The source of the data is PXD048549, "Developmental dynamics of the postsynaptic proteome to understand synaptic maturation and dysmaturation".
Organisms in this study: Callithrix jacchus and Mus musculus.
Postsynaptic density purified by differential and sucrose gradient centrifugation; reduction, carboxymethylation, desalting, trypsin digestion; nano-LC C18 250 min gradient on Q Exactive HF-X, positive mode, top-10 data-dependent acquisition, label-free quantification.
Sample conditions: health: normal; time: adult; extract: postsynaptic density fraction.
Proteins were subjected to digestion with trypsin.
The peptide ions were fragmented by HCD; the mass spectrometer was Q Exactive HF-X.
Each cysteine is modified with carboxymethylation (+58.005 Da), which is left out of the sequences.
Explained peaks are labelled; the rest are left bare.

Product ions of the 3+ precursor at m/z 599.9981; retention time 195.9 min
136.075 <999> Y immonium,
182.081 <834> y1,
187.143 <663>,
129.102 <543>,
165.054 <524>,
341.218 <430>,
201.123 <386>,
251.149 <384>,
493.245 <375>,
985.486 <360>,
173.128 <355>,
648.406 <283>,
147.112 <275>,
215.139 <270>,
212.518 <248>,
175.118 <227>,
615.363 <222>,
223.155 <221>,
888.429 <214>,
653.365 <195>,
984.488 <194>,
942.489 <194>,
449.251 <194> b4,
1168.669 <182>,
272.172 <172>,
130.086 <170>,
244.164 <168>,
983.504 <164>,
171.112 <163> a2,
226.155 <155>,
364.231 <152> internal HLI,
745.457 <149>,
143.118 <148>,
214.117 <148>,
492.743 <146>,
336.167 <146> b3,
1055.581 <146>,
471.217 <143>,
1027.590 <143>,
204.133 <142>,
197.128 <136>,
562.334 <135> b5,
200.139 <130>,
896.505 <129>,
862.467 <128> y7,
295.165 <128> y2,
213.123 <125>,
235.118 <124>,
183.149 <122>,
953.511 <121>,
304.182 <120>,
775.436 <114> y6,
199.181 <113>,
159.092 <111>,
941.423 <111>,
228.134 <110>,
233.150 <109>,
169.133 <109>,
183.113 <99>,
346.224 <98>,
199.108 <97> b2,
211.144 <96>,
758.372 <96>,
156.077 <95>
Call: TPHLILSSSSQRPVIY (prob. 99%)
Mods: none; Monoisotopic mass: 1796.9785 Da; Precursor mass error: -3.3 ppm; Backbone bonds with an ion: 8 of 15; Observed mass: 1796.972 Da